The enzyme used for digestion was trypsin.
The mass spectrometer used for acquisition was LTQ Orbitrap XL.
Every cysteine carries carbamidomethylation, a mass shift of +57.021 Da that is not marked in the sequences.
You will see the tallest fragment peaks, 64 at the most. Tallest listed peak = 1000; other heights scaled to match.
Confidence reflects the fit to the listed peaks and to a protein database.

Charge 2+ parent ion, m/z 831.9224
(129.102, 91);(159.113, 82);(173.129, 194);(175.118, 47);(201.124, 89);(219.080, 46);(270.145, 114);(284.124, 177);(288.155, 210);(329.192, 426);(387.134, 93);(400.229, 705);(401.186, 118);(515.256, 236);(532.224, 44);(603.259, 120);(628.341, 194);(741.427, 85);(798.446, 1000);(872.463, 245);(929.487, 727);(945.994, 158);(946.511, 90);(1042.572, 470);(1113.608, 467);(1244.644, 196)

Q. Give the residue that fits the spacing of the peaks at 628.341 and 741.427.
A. Spacing 113.086 -> leucine or isoleucine (L/I), residue mass 113.084.

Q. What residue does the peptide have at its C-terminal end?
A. Arginine, symbol R.

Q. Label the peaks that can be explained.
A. y1 +R (175.118), y3 +PG (329.192), y4 +A (400.229), y5 +D (515.256), y6 +I (628.341), y7 +L (741.427), y8 +G (798.446), y9 +M (929.487), y10 +L (1042.572), y11 +A (1113.608), y12 +M (1244.644), b3 +SVT (288.155), b3-H2O (270.145), b4-H2O (401.186), b5-H2O (532.224), b6-H2O (603.259), a2 (159.113), int VT-CO (173.129), int VT (201.124), int DAP (284.124)

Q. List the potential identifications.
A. SVTMMALMGLIDAPGR
Match probability: 99%